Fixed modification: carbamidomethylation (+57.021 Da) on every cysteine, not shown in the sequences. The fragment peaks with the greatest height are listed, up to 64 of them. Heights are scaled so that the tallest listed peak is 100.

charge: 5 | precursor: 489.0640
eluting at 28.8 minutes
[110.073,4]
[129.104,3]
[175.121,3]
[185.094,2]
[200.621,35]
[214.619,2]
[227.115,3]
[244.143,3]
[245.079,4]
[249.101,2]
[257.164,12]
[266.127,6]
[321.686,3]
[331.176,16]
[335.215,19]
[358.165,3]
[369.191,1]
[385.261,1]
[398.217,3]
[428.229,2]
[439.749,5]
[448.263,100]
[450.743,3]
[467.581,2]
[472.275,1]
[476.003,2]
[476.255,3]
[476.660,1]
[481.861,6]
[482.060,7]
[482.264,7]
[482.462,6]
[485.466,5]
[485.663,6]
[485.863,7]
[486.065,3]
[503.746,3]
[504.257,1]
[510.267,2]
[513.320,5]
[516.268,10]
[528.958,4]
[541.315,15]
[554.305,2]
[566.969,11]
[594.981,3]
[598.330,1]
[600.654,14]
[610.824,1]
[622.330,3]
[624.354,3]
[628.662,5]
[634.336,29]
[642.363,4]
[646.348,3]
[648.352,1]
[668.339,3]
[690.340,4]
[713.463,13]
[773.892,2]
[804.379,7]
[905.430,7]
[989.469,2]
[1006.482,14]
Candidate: SRSPITTNHRPSPDPEQRPLR
Est. probability: 99%
Molecular formula: C102H169N37O33; Theoretical neutral mass: 2440.2684 Da; Error: +6.2 ppm; Intensity explained: 62%; From protein: Transcription factor ETV6 (ETV6, P41212); Species: Homo sapiens; Measured neutral mass: 2440.284 Da
Labelled peaks: 448.263 y7++, 634.336 y16+++, 335.215 y5++, 331.176 b3, 541.315 b5, 600.654 y15+++, 566.969 y14+++, 516.268 b14+++, 485.863 precursor-NH3^5 isotope, 485.663 precursor-NH3^5, 439.749 y7-NH3++, 485.466 precursor-H2O^5, 513.320 a5, 110.073 imm(H), 642.363 b6, 528.958 y13+++, 624.354 b6-H2O, 321.686 b6++, 175.121 y1, 227.115 b2-NH3, 646.348 y11++, 244.143 b2, 486.065 precursor-NH3^5 2nd isotope, 185.094 internal-SP, 554.305 y9++, 214.619 b4++, 428.229 b4, 773.892 b14++, 385.261 y3

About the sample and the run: Material from Homo sapiens was analysed. Protease used: trypsin. The spectra were recorded with HCD fragmentation.